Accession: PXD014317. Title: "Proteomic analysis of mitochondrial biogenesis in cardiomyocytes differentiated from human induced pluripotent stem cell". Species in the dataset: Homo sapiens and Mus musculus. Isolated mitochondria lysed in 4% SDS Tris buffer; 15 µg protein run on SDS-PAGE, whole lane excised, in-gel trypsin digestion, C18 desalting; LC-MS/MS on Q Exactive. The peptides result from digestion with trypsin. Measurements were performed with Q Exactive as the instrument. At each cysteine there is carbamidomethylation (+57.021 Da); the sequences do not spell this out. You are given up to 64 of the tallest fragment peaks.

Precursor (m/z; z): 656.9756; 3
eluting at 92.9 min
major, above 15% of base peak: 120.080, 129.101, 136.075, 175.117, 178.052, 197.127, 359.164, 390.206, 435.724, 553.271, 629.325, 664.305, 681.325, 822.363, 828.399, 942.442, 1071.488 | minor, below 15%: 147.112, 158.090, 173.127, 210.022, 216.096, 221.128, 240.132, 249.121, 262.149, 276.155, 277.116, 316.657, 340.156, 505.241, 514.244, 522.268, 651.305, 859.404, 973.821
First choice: RSDKYTFENFQYQSR, 0.99
Modifications: none
Molecular formula: C87H125N25O28
Monoisotopic mass: 1967.9126 Da
Error: -3.9 ppm
Share of listed intensity explained: 72%
Bonds covered: 9 of 14
Protein match: Myozenin-2 (MYOZ2, Q9NPC6)
Location: 64-78
Observed mass: 1967.905 Da
Marked peaks: y1 (175.117), y2 (262.149), y3 (390.206), y4 (553.271), y5 (681.325), y6 (828.399), y7 (942.442), y8 (1071.488), b3 (359.164), b8++ (514.244), y1-NH3 (158.090), y5-NH3 (664.305), b5-H2O++ (316.657), b8-H2O++ (505.241), prec-NH3+++ (651.305), int QS (216.096), int TF-CO (221.128), int TF (249.121), int FE (277.116), F immonium (120.080), Y immonium (136.075)